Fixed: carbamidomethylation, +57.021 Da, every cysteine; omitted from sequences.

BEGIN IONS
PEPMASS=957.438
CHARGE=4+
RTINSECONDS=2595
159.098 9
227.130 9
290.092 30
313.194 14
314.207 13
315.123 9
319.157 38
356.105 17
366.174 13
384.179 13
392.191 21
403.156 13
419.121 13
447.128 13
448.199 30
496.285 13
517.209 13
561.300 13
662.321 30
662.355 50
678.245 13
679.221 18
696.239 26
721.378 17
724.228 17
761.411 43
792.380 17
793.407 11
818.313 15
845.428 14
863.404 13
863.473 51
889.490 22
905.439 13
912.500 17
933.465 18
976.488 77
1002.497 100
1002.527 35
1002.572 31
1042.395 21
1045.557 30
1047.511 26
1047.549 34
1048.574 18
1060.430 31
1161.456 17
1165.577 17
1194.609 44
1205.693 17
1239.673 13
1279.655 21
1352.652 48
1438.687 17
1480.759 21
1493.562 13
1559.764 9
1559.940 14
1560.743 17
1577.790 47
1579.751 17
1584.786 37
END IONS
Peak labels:
y9: 976.488
y13: 1352.652
y15: 1577.790
y11: 1194.609
y7: 761.411
y3: 319.157
y10: 1047.549
y4: 448.199
b9-H2O: 1042.395
y14: 1480.759
b10: 1161.456
y15-NH3: 1560.743
b7: 818.313
b3: 313.194
VTL internal: 314.207
y5: 561.300
b13: 1493.562
y15-H2O: 1559.764
Peptide candidates:
1) QAIDDDCNQTGQM[Oxidation]TAGLLDWPQGTFASQVTLEGDK - 0.90
Modified residues: oxidation on M13
Formula: C160H248N44O61S2
Theoretical neutral mass: 3825.7098 Da
Bonds covered: 14 of 34
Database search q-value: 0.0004
Observed mass: 3825.723 Da
Order not shown by the fragments: Q1-I3, D4-C7, N8-T10, G11-M13, T14-W20, G23-T24, S27-Q28, V29-T30, G33-K35

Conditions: The sample comes from Mus musculus. The sample: run type: fraction series; material: cardiac mitochondria; extract: SDS-PAGE in-gel tryptic digest. Proteins were cut into peptides with trypsin. Recorded on TripleTOF 5600.